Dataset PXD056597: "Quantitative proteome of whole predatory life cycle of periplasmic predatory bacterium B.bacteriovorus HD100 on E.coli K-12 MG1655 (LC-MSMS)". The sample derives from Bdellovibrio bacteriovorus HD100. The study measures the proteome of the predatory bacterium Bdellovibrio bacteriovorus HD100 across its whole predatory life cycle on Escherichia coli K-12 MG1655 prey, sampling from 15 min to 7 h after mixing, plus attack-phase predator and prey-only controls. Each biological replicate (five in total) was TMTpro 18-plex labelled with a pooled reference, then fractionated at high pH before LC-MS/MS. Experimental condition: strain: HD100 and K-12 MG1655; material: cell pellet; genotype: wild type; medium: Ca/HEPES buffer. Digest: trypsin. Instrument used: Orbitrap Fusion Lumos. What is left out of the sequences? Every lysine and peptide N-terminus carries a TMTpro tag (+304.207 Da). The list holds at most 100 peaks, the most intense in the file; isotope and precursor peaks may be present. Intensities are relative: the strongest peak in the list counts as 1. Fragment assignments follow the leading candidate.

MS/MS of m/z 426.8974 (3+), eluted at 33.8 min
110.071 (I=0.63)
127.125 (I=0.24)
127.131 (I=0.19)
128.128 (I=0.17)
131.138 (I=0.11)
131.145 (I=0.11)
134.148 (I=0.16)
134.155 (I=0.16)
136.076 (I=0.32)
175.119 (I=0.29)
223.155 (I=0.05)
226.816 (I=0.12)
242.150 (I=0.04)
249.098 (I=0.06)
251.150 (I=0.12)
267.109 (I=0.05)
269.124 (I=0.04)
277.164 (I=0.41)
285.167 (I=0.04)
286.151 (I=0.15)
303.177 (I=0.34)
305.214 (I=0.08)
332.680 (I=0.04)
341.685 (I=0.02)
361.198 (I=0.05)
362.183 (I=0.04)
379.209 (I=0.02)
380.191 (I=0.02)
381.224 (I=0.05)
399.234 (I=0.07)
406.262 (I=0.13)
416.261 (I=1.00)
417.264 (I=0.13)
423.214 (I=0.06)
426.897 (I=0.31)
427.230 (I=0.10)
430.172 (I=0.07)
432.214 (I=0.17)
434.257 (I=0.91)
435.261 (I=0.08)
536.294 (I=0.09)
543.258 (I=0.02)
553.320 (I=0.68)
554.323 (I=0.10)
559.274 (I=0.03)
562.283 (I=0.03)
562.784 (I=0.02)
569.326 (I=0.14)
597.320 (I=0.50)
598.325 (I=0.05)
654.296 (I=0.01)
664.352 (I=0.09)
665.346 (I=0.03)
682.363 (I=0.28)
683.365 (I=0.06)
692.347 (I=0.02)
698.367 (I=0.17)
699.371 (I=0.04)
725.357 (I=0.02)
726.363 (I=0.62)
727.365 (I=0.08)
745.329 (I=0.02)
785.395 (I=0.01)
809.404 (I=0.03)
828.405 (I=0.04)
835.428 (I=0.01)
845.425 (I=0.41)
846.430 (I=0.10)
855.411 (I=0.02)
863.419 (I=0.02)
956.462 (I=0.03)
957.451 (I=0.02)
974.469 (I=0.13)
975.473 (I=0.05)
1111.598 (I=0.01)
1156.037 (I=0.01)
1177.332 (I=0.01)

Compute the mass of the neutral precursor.
In daltons, 1277.670, from (m/z − 1.00728) × 3.

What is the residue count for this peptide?
The peptide has 7 residues.

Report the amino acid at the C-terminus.
R, arginine.

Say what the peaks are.
175.12 = y1 +R, 303.18 = y2 +Q, 416.26 = y3 +L, 553.32 = y4 +H, 277.16 = y4^2, 682.36 = y5 +E, 341.69 = y5^2, 845.43 = y6 +Y, 423.21 = y6^2, 434.26 = b1 +E, 597.32 = b2 +Y, 726.36 = b3 +E, 863.42 = b4 +H, 432.21 = b4^2, 285.17 = y2-H2O, 286.15 = y2-NH3, 399.23 = y3-NH3, 536.29 = y4-NH3, 664.35 = y5-H2O, 332.68 = y5-H2O^2, 828.41 = y6-NH3, 406.26 = a1, 569.33 = a2, 698.37 = a3, 835.43 = a4, 426.90 = parent^3, 223.16 = int(HL-CO), 242.15 = int(LQ), 249.10 = int(EH-H2O), 251.15 = int(HL), 267.11 = int(EH), 362.18 = int(EHL-H2O), 379.21 = int(HLQ), 380.19 = int(EHL), 430.17 = int(YEH), 543.26 = int(YEHL), 110.07 = imm(H), 136.08 = imm(Y), 305.21 = cleaved tag, 127.13 = tag reporter, 127.13 = tag reporter, 128.13 = tag reporter, 131.14 = tag reporter, 131.15 = tag reporter, 134.15 = tag reporter, 134.16 = tag reporter, 417.26 = y3+i, 427.23 = parent^3+i, 435.26 = b1+i, 554.32 = y4+i, 598.33 = b2+i, 683.37 = y5+i, 699.37 = a3+i, 727.37 = b3+i, 846.43 = y6+i

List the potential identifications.
EYEHLQR - 0.99